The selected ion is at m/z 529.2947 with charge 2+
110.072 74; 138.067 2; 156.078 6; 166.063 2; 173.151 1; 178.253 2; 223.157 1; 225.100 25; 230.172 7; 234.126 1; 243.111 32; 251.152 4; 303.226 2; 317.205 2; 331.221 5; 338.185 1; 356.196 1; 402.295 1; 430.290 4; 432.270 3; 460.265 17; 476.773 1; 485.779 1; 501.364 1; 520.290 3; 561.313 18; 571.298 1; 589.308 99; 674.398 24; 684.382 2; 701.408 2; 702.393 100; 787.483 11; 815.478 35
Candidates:
- [+229.1629]-TEELIHS, 99%
Chemical formula: C43[13C]4H77N10[15N]O16
Precursor error: +8.9 ppm
Intensity explained: 95%
Bond coverage: 6 of 6
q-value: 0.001
Protein: 1-deoxy-D-xylulose 5-phosphate reductoisomerase (dxr, B8FR31)
Protein positions: 375-381
Taxon: Desulfitobacterium hafniense
Identified fragments:
imm H 110.072
internal IH-CO 223.157
y2-H2O+ 225.100
cleaved tag 230.172
y2+ 243.111
internal IH 251.152
a1+ 303.226
b1+ 331.221
y3-H2O+ 338.185
y3+ 356.196
a2+ 432.270
b2+ 460.265
b6++ 476.773
prec-H2O++ 520.290
a3+ 561.313
b3-H2O+ 571.298
b3+ 589.308
a4+ 674.398
b4-H2O+ 684.382
b4+ 702.393
a5+ 787.483
b5+ 815.478

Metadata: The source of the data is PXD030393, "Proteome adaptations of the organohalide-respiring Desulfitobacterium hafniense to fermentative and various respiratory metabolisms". Derived from Desulfitobacterium hafniense DCB-2. Experimental condition: strain: DCB-2; material: cells; extract: OFF-Gel peptide fraction; fraction: 01. Digestion was done with trypsin. Fragmentation was carried out by HCD, with Orbitrap Fusion Lumos as the instrument.